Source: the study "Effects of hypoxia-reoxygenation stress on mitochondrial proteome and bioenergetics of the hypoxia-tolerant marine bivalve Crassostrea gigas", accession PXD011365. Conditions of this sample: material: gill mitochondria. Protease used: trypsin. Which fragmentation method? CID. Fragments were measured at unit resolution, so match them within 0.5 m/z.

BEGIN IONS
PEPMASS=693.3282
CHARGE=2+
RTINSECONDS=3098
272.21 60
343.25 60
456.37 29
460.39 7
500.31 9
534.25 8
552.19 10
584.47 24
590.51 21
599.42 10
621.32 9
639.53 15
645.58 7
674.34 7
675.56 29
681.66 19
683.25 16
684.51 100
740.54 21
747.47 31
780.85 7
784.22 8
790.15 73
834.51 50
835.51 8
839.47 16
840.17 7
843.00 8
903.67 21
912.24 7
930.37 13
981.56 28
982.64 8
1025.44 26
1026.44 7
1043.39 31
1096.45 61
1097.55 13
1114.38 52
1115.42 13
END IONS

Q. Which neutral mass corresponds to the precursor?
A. Mass (neutral) 1384.642 Da, computed as (m/z − 1.00728) × 2.

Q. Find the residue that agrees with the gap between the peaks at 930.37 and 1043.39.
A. Between the peaks lies a gap of 113.02, matching leucine or isoleucine (L/I), for which the residue mass is 113.08.

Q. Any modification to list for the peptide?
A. None.

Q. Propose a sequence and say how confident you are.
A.
1. MGTDFSYQLAPR, probability 99%

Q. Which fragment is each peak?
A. y2 272.21, y3 343.25, y4 456.37, y5 584.47, y6 747.47, y7 834.51, y8 981.56, y9 1096.45, y10^2 599.42, b5 552.19, b8 930.37, b9 1043.39, y10-18^2 590.51, b5-18 534.25, b6-18 621.32, b7-18 784.22, b9-18 1025.44, precursor-18^2 684.51, y7 isotope 835.51, y8 isotope 982.64